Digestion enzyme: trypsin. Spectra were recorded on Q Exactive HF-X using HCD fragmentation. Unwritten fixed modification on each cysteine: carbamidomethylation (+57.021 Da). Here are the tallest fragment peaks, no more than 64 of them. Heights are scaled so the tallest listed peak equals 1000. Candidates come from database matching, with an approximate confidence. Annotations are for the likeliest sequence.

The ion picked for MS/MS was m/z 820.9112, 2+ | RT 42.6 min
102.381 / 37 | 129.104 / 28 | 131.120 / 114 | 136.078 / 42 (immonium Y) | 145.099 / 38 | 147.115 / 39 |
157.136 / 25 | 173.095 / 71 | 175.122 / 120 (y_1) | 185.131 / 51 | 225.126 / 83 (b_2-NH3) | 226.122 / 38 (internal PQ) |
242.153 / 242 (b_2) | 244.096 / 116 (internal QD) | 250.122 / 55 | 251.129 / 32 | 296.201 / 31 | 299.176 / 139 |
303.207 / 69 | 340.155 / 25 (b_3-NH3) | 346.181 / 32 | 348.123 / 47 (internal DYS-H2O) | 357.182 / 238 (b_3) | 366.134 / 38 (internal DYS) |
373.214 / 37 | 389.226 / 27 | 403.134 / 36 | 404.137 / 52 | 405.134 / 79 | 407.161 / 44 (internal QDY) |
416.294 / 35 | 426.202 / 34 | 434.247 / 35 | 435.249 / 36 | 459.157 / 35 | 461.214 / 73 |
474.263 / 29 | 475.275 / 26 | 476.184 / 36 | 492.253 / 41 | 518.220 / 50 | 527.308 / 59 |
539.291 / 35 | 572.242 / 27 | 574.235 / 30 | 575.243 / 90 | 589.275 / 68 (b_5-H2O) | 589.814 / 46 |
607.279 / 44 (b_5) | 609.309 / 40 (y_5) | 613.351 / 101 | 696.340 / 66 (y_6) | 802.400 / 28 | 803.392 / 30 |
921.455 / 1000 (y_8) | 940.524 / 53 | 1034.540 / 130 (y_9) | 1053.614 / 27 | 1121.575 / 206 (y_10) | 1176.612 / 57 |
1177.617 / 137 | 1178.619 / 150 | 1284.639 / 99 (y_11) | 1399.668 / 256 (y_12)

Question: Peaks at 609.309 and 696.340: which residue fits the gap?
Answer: Here the gap is 87.031, a match for serine (S) with its residue mass of 87.032.

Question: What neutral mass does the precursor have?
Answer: 1639.808 Da, which is the difference m/z − 1.00728 multiplied by 2.

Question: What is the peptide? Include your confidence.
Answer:
  IQDYSLPQSGYVDR (confidence 99%)